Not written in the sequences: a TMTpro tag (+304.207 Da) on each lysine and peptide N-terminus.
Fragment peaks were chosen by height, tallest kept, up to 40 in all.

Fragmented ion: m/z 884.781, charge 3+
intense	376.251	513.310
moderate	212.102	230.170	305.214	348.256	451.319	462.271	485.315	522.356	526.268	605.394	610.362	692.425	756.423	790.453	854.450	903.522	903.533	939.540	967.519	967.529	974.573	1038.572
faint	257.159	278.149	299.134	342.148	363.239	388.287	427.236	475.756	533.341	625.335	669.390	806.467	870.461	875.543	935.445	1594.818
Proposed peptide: AHPPM(+15.99)IAVGSDDSSPNSM(+15.99)AK (near certain, 99%)
Molecular formula: C99[13C]14H184N26[15N]4O38S2 | Theoretical neutral mass: 2651.3180 Da | Intensity explained: 87% | Backbone bonds with an ion: 12 of 19 | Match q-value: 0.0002 | Protein match: Nucleoporin SEH1 (Seh1l, Q8R2U0) | Organism: Mus musculus | Neutral mass: 2651.321 Da | Residues whose order the peaks leave open: P4-M5, V8-S14
Peak annotations:
internal-PN: 212.102
b2^2+: 257.159
internal-SPN: 299.134
cleaved tag: 305.214
internal-PPM(+15.99): 342.148
a1: 348.256
b1: 376.251
y1: 451.319
a2: 485.315
b2: 513.310
y2: 522.356
internal-PPM(+15.99)IA: 526.268
y3-CH4SO: 605.394
b3: 610.362
internal-PPM(+15.99)IAV: 625.335
y3: 669.390
y4-CH4SO: 692.425
y4: 756.423
b5-CH4SO: 790.453
y5-CH4SO: 806.467
b5: 854.450
y5: 870.461
y6-CH4SO: 903.522
b6-CH4SO: 903.533
a6: 939.540
y6: 967.519
b6: 967.529
b7-CH4SO: 974.573
b7: 1038.572

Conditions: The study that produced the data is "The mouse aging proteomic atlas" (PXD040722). Sample from Mus musculus. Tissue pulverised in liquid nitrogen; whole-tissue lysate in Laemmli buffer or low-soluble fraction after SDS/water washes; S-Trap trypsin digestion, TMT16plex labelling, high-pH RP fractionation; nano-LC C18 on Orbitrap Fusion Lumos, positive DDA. Experimental condition: strain: C57BL/6J; genotype: wild type; mixed in run: ages 6, 15, 24 and 30 months. Proteolytic enzyme: trypsin. Recorded on Orbitrap Fusion Lumos.